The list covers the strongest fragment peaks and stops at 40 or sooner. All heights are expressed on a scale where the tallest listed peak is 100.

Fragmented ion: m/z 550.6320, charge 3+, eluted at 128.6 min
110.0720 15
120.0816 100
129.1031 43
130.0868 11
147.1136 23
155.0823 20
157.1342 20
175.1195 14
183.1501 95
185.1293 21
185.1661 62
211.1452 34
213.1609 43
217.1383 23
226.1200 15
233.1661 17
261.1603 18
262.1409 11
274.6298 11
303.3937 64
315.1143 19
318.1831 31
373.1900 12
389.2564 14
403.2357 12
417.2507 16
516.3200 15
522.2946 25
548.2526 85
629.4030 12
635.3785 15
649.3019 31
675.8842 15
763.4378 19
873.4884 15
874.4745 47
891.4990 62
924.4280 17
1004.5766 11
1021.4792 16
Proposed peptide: VIIFGVPGAFTPGC[Carbamidomethyl]SK
Confidence in the match: 0.90
Mods: carbamidomethylation on C14
Calculated monoisotopic mass: 1648.8647 Da
Mass error: +5.7 ppm
Intensity explained: 47%
Source protein: Peroxiredoxin-5 (Prx5, Q960M4)
Residues: 66-81
Measured neutral mass: 1648.874 Da
Order not fixed by the main ion series: V1-I2, I3-V6, G8-F10, P12-S15
Peak annotations: y1 (147.1136) | y5 (548.2526) | y5 2+ (274.6298) | y6 (649.3019) | y9 (924.4280) | y10 (1021.4792) | b2 (213.1609) | b6 (629.4030) | y1-H2O (129.1031) | y1-NH3 (130.0868) | a2 (185.1661) | internal PGA (226.1200) | internal PGC[Carbamidomethyl] (315.1143) | internal IFG (318.1831) | internal PGAF (373.1900) | internal IFGV (417.2507) | Imm-F (120.0816)

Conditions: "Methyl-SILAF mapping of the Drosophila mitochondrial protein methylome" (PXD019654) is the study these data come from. Derived from Drosophila melanogaster. Protease: trypsin. Fragmentation type: HCD.